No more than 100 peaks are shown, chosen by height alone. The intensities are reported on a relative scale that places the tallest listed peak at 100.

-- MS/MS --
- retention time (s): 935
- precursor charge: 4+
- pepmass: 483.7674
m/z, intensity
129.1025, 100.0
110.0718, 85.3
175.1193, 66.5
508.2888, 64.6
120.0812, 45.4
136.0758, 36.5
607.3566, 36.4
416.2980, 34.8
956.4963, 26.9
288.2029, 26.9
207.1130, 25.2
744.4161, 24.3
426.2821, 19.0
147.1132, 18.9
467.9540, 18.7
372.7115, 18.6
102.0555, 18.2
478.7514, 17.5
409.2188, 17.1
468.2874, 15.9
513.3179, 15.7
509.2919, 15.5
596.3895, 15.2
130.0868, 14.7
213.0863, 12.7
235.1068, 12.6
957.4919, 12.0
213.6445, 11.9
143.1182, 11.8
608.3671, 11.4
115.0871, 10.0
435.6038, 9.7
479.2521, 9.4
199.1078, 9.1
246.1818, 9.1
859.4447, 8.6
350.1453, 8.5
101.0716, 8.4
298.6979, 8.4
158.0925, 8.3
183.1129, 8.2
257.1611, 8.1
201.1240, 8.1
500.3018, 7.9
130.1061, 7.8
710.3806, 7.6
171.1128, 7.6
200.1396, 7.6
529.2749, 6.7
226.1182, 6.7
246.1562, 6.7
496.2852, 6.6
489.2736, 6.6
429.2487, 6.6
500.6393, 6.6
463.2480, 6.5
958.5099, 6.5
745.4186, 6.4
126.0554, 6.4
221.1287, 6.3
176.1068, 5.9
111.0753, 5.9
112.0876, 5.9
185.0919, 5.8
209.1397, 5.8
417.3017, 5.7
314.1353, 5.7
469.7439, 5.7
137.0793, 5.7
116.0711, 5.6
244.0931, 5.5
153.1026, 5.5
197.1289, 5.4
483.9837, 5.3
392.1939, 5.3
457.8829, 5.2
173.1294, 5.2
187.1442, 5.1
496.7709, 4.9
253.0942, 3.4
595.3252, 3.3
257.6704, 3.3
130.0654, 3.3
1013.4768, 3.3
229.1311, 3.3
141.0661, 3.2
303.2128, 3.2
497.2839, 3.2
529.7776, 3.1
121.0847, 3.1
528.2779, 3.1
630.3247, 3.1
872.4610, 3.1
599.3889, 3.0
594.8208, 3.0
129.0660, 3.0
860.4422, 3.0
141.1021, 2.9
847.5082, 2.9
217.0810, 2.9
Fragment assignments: 175.1193 y1+, 246.1562 y2+, 409.2188 y3+, 508.2888 y4+, 607.3566 y5+, 744.4161 y6+, 372.7115 y6++, 859.4447 y7+, 956.4963 y8+, 478.7514 y8++, 529.2749 y9++, 710.3806 y12++, 513.3179 b4+, 257.1611 b4++, 594.8208 b10++, 158.0925 y1-NH3+, 229.1311 y2-NH3+, 392.1939 y3-NH3+, 469.7439 y8-H2O++, 226.1182 b2-H2O+, 496.2852 b4-NH3+, 171.1128 int. TP-CO, 185.0919 int. PD-CO, 199.1078 int. TP, 207.1130 int. SF-CO, 213.0863 int. PD, 235.1068 int. SF, 253.0942 int. DH, 314.1353 int. TPD, 350.1453 int. PDH, 110.0718 H immonium, 112.0876 R-NH3 immonium, 120.0812 F immonium, 136.0758 Y immonium, 111.0753 H immonium 13C, 121.0847 F immonium 13C, 137.0793 Y immonium 13C, 479.2521 y8++ 13C, 497.2839 b4-NH3+ 13C, 509.2919 y4+ 13C, 529.7776 y9++ 13C, 595.3252 b10++ 13C, 745.4186 y6+ 13C, 860.4422 y7+ 13C, 957.4919 y8+ 13C
Suggested sequence: DKLRKSFTPDHVVYAR
Estimated probability: 98%
Mods: none | Formula: C87H138N26O24 | Calculated mass: 1931.0377 Da | Mass error: +1.4 ppm | Explained intensity: 56% | Protein: Caveolae-associated protein 1 (CAVIN1, Q6NZI2) | Protein positions: 295-310

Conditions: The sample was obtained from Homo sapiens. Sample conditions: material: primary fibroblasts; treatment: untreated control; extract: nuclear protein fraction; method: LC-MS/MS Q Exactive, data-dependent, label-free. Proteins were proteolysed with trypsin. MS2 fragmentation method: HCD.